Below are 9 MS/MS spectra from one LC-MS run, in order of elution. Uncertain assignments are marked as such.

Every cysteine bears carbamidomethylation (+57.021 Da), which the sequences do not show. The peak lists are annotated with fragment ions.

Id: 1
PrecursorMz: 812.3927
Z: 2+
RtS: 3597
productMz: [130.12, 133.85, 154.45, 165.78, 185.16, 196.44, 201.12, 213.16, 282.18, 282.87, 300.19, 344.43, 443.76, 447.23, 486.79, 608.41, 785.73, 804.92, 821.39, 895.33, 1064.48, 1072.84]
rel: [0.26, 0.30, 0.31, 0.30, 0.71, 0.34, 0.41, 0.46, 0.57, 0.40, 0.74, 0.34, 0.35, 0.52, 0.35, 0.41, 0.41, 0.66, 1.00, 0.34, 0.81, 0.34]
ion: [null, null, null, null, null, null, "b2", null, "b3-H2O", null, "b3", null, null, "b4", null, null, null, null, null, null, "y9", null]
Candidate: VTVM[Oxidation]LDRVAEDM[Oxidation]GR
Match confidence: 90%

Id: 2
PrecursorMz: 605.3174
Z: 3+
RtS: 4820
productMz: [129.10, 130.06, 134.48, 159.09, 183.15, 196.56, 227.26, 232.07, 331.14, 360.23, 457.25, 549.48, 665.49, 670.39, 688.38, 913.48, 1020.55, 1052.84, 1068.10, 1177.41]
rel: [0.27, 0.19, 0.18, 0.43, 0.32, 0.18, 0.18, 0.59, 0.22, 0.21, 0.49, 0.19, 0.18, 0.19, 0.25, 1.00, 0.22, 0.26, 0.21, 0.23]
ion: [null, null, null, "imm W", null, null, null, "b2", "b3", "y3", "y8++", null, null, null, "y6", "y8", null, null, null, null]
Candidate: ACVLGLWTPQQAEGKR
Match confidence: 90%

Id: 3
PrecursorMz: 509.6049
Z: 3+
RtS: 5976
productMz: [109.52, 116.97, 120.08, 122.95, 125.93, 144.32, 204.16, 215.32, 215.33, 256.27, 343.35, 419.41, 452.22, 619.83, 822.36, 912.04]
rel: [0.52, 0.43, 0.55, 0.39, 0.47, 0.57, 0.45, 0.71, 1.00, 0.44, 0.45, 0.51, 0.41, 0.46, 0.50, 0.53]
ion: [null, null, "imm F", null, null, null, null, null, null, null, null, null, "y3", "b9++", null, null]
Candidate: TLQSWRRFYNR
Match confidence: 60%

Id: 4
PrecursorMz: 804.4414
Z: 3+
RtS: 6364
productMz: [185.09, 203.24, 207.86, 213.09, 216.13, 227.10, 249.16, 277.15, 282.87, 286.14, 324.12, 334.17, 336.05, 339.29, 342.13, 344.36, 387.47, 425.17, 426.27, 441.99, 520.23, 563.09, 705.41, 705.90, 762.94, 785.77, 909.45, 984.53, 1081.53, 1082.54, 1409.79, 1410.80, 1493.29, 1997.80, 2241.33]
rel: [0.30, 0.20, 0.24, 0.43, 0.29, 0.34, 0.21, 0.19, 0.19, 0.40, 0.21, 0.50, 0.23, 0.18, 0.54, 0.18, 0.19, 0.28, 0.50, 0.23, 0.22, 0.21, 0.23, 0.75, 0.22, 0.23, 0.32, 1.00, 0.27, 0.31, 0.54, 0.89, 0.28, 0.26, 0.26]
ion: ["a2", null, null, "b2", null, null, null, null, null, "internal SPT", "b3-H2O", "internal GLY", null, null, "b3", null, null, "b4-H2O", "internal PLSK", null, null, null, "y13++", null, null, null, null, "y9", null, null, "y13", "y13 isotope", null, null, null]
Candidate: DPETGLYILPLSKPQSPTVVEK
Match confidence: 60%

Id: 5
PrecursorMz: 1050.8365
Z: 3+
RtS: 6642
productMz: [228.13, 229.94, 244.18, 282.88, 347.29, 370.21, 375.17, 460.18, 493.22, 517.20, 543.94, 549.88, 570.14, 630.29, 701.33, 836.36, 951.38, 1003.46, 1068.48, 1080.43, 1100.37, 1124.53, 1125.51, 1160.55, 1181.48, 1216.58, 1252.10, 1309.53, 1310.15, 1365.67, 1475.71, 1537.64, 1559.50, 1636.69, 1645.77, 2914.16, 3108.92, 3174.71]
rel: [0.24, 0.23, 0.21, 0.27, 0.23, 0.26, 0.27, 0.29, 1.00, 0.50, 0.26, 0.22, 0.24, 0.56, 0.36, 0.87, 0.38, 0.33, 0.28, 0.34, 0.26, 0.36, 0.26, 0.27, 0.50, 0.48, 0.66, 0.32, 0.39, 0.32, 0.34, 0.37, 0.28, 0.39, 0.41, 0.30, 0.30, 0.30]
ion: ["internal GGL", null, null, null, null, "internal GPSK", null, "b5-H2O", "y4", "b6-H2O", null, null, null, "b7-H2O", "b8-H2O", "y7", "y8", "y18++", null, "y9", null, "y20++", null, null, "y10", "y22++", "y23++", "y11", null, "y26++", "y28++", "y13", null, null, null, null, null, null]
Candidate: EAGYGGLALAIEGPSKVDIQTEDVEDGTCR
Match confidence: 90%

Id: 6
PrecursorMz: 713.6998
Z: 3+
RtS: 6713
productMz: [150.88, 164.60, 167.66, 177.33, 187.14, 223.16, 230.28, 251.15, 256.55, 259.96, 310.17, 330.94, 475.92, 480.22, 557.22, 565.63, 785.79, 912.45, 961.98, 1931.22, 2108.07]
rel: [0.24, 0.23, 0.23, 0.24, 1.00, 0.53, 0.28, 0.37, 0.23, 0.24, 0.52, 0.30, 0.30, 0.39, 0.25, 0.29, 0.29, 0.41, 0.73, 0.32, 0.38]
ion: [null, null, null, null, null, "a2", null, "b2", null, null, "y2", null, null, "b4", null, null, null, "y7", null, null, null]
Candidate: HLNDYRTLLTPIYNDYK
Match confidence: 90%

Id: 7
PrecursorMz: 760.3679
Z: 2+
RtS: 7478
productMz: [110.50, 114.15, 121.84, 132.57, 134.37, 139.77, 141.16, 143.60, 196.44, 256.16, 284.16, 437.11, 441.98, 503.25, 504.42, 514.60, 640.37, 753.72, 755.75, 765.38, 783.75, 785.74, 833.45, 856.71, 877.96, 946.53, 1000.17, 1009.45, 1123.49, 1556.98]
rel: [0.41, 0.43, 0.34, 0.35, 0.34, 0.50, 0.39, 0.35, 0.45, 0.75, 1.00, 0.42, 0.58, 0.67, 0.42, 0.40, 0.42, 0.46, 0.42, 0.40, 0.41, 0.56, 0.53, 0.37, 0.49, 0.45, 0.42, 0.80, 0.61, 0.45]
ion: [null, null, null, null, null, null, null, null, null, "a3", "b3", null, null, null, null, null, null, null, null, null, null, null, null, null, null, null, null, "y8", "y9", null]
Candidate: [Acetyl]-AGLINFEDENEVK
Match confidence: 90%

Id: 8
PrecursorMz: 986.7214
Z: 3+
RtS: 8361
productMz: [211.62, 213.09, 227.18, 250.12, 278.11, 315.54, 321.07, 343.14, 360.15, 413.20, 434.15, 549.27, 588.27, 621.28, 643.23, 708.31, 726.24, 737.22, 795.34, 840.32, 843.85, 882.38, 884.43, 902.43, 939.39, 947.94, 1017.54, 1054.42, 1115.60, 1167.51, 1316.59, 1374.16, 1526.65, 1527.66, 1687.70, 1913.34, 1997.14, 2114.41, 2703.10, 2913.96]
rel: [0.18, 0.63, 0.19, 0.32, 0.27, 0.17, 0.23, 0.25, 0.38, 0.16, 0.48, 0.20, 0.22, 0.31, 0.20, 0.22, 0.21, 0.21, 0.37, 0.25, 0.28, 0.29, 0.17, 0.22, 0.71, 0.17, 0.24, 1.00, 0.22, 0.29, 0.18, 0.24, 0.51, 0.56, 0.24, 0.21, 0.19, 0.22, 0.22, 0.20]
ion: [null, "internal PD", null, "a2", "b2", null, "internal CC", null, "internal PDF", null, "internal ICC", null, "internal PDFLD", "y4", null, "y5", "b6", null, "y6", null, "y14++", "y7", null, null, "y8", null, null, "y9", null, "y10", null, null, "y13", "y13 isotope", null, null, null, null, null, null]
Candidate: NYSDMDICCLCPDFLDGSSSCQWK
Match confidence: 90%

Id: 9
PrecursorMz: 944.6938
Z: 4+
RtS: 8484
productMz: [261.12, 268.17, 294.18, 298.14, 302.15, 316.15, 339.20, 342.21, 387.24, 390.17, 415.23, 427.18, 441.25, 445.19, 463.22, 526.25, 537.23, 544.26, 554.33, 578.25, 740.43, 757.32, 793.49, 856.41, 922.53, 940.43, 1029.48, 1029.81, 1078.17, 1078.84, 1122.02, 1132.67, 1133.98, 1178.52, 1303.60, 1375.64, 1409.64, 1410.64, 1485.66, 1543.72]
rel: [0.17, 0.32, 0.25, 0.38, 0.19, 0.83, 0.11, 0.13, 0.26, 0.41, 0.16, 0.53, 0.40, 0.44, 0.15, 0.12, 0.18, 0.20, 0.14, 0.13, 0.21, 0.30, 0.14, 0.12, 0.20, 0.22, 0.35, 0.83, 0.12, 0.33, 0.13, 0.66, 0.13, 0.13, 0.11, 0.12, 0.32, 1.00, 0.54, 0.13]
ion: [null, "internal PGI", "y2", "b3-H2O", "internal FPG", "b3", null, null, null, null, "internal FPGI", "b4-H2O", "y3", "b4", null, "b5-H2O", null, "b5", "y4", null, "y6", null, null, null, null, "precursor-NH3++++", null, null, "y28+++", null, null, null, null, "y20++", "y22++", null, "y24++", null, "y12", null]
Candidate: DISEVFPGIPDHLDAAVECPKPECDEDSVIFFK
Match confidence: 90%
Apparently also in the isolation window: KNVPQLLEPIPYEFMA, charge 2, m/z 945.00; its peaks: b3 342.21, y6 757.32, b7 793.49, b8 922.53, b10 1132.67

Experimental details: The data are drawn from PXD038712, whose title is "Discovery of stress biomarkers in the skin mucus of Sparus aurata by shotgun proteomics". The sample was obtained from Sparus aurata. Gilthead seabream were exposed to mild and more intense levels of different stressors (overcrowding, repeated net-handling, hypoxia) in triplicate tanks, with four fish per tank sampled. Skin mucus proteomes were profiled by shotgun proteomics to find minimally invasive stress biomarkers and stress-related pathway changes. Recorded for this sample: material: skin mucus; treatment: hypoxia. Enzyme used for proteolysis: trypsin. Measured on Q Exactive.